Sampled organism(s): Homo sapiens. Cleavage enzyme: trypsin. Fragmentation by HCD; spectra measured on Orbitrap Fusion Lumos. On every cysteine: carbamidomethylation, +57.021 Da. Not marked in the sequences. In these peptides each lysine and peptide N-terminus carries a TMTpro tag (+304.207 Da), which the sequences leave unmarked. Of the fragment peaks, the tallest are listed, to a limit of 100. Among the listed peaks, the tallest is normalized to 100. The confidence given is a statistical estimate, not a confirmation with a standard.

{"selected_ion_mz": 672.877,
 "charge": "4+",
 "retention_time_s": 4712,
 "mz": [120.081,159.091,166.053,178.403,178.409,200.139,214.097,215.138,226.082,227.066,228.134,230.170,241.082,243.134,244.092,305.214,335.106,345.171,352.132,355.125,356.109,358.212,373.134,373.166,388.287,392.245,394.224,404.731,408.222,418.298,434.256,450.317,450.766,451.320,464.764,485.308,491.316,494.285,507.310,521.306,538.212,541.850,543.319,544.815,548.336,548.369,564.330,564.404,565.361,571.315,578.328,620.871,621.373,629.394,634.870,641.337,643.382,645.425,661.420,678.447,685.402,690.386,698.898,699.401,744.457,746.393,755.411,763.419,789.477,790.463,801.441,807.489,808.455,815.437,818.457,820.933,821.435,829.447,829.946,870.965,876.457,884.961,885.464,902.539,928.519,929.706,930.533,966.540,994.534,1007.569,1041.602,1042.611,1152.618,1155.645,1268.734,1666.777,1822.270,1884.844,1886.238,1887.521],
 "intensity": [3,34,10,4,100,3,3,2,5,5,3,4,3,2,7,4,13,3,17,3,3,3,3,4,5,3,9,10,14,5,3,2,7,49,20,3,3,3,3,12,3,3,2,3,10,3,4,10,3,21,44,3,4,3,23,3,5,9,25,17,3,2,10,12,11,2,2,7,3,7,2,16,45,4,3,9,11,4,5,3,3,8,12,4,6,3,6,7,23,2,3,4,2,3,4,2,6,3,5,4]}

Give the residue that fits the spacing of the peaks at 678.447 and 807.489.
Delta = 129.042; match: glutamate (E) (residue mass 129.043).

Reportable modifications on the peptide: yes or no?
Nope.

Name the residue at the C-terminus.
Residue: lysine (K).

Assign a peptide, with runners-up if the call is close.
EHPFILNLQEDQIENLK - almost certain, 99%

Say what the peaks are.
451.320,y1
578.328,b7++
661.420,y3-NH3
634.870,b8++
571.315,b2
464.764,b5++
678.447,y3
807.489,y4
408.222,b4++
521.306,b6++
885.464,b12++ isotope
699.401,b9++ isotope
821.435,b11++ isotope
564.404,y2
698.898,b9++
820.933,b11++
884.961,b12++
790.463,y4-NH3
763.419,b10++
928.519,b5
815.437,b4
305.214,tag ion
1268.734,b8
1042.611,b6 isotope
373.134,int QED
120.081,imm F
355.125,int QED-H2O
1041.602,b6
1155.645,b7
789.477,y4-H2O
358.212,int PFI
876.457,b12-NH3++
434.256,b1
690.386,b9-NH3++
543.319,a2

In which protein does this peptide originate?
Probable ATP-dependent RNA helicase DDX59 (DDX59, Q5T1V6), residues 170 to 186.

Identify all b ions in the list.
b1, b2, b4, b5, b6, b7, b8, b9, b10, b11 and b12.

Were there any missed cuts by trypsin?
No.